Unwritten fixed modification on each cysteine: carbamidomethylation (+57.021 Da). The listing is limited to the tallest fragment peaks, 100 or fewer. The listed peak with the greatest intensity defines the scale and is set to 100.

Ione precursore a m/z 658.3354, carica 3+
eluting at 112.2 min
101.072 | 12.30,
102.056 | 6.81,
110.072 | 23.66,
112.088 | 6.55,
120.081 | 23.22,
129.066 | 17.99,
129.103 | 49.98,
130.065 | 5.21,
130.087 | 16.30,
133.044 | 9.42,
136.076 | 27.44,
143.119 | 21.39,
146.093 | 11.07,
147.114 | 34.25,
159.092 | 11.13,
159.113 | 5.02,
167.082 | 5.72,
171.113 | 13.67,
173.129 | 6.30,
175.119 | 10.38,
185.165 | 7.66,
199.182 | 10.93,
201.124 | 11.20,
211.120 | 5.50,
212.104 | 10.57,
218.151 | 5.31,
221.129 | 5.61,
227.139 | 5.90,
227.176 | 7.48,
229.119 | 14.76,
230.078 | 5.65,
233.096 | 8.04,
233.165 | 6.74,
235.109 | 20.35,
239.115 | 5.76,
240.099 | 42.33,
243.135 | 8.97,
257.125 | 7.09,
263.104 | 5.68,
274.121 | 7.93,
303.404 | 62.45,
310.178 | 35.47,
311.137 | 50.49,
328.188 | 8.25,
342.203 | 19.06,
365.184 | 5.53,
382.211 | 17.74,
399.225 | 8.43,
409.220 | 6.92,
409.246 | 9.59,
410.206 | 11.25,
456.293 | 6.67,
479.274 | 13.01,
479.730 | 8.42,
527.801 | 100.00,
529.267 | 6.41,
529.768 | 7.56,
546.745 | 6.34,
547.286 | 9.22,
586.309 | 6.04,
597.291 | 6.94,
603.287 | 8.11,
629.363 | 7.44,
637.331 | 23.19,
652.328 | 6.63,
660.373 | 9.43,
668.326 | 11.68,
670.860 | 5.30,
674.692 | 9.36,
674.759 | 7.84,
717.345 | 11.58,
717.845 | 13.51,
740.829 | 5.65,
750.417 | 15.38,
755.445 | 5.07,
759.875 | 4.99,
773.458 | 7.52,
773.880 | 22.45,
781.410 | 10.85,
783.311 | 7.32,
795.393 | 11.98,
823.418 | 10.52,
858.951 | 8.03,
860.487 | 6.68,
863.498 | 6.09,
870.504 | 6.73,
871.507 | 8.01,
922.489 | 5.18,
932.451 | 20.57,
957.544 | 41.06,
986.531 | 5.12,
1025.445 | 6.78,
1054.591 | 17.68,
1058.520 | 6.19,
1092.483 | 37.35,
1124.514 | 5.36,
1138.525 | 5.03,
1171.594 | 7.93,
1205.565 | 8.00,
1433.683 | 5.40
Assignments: 147.11 = y1, 310.18 = y2, 409.25 = y3, 795.39 = y6, 932.45 = y7, 1092.48 = y8, 546.75 = y8²⁺, 1205.57 = y9, 603.29 = y9²⁺, 1433.68 = y11, 717.35 = y11²⁺, 773.88 = y12²⁺, 823.42 = y13²⁺, 257.13 = b2, 129.10 = y1-H2O, 130.09 = y1-NH3, 239.12 = b2-H2O, 240.10 = b2-NH3, 311.14 = b3-NH3, 409.22 = b4-H2O, 410.21 = b4-NH3, 637.33 = b6-H2O, 750.42 = b7-H2O, 863.50 = b8-H2O, 101.07 = a1, 652.33 = p-H2O³⁺, 328.19 = internal VID, 342.20 = internal IDL, 399.23 = internal AVID, 102.06 = imm. E, 110.07 = imm. H, 133.04 = imm. C(cam), 136.08 = imm. Y, 717.85 = y11²⁺ 13C
Proposed peptide: QQAVIDLICHEQEVYK
Assignment confidence: confident
Modifications: only the fixed ones
Formula: C86H137N23O28S
Mass error: +6.1 ppm
Backbone bonds with an ion: 11 of 15
Protein match: Alanine--tRNA ligase, mitochondrial (AlaRS-m, Q9VRJ1)
Location: 372-387

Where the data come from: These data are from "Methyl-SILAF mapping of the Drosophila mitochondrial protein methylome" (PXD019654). The sample was obtained from Drosophila melanogaster. Proteins were digested with trypsin. Dissociation method: HCD.